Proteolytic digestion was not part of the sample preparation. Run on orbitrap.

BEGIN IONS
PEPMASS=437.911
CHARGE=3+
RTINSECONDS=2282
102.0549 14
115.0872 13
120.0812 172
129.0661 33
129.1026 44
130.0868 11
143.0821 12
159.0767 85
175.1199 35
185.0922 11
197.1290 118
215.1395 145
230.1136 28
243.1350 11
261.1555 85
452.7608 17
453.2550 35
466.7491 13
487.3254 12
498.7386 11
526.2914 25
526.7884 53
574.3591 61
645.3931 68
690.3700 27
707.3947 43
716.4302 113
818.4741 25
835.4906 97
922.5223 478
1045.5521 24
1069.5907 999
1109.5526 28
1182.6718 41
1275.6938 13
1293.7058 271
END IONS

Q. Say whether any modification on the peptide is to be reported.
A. No.

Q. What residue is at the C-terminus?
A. Arginine [R].

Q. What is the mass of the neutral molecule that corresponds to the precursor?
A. 1310.711 Da, obtained as 3 × (m/z − 1.00728).

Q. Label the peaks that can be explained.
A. 175.12 -> y1, 707.39 -> y5, 835.49 -> y6, 922.52 -> y7, 1069.59 -> y8, 1182.67 -> y9, 243.14 -> b2, 690.37 -> y5-NH3, 452.76 -> y7-H2O 2+, 453.26 -> y7-NH3 2+, 526.29 -> y8-H2O 2+, 526.79 -> y8-NH3 2+, 102.05 -> a1, 215.14 -> a2, 120.08 -> F immonium

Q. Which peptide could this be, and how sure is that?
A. EIFSKNYRVR, probability 99%

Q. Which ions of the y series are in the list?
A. y1, y5, y6, y7, y8 and y9.

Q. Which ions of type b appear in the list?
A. b2.